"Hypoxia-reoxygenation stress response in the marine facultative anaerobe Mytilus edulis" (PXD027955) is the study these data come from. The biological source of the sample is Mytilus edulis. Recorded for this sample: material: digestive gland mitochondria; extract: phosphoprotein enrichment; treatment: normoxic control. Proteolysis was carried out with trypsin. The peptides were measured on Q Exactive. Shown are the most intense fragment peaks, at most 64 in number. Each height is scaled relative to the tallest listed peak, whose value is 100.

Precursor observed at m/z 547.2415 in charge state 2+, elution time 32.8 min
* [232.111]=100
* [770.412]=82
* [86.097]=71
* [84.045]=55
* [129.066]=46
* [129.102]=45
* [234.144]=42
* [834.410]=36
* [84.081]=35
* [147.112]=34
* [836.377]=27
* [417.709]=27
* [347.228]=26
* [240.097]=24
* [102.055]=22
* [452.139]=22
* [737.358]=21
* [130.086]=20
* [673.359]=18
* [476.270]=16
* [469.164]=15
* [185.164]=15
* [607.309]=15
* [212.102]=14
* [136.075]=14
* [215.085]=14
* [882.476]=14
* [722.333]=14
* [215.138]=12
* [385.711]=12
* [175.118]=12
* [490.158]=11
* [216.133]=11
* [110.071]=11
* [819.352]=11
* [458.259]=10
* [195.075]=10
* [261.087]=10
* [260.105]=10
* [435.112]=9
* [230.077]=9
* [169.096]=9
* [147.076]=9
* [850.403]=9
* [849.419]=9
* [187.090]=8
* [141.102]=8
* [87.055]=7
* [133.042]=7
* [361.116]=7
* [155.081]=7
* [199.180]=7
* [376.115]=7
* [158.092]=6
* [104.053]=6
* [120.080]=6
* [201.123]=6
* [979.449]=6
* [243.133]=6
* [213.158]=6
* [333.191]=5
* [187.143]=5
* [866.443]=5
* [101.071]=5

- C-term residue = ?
  It is lysine (K).

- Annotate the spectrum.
  84.045 (Imm-E-H2O), 84.081 (Imm-K-NH3), 86.097 (Imm-L/I), 87.055 (Imm-N), 101.071 (Imm-Q), 102.055 (a1), 104.053 (Imm-M), 129.102 (y1-H2O), 130.086 (y1-NH3), 147.112 (y1), 216.133 (y2-H2O), 234.144 (y2), 240.097 (b2-H2O), 347.228 (y3), 361.116 (internal NDM), 376.115 (internal DME), 458.259 (y4-H2O), 469.164 (b4-H2O), 476.270 (y4), 490.158 (internal NDME), 607.309 (y5), 722.333 (y6), 819.352 (y7-NH3), 836.377 (y7)

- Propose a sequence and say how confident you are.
  EQNDMELSK
Confidence: 90%

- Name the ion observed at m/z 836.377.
  The m/z 836.377 peak is y7, meaning the last 7 residues (NDMELSK), charge 1+.

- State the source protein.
  Major vault protein (MEDL_1285, A0A8S3PSE1), residues 766 to 774.

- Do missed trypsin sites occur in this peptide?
  No missed cleavages.

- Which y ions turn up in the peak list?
  y1, y2, y3, y4, y5, y6 and y7.